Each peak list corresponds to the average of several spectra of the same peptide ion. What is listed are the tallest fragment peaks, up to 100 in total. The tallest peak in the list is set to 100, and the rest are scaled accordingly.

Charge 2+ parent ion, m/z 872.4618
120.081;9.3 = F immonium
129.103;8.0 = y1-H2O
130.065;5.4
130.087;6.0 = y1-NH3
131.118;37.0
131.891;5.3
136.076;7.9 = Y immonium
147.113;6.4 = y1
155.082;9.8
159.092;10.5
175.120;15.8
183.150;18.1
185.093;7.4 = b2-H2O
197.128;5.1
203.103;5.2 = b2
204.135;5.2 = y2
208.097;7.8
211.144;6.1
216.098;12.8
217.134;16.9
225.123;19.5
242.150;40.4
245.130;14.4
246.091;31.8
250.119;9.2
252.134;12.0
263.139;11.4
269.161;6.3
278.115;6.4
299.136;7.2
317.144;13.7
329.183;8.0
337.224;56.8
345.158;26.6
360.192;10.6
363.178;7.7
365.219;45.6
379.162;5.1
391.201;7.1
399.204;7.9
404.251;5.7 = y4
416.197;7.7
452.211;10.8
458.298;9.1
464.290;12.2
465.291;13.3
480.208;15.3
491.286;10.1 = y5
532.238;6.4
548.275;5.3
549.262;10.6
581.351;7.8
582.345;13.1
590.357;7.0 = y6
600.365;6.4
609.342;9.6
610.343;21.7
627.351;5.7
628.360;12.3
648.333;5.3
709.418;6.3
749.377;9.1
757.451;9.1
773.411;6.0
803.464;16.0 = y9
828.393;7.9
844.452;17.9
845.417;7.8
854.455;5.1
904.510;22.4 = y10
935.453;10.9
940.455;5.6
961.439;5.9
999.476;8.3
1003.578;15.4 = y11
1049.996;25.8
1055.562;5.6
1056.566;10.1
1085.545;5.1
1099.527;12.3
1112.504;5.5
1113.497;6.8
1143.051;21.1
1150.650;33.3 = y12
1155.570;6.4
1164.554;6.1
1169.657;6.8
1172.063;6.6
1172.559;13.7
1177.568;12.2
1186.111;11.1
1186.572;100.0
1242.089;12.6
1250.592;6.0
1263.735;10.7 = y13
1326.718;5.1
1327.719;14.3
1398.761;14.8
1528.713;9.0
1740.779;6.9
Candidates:
- TTN(deam)YIFVTGGVVSSLGK | very strong, 99%
Bonds covered: 11 of 16
Species: Escherichia coli
Stretches of unproven order: N3-Y4, G9-V11, S14-L15

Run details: The sample analysed here came from Escherichia coli. The experiment used HCD for fragmentation.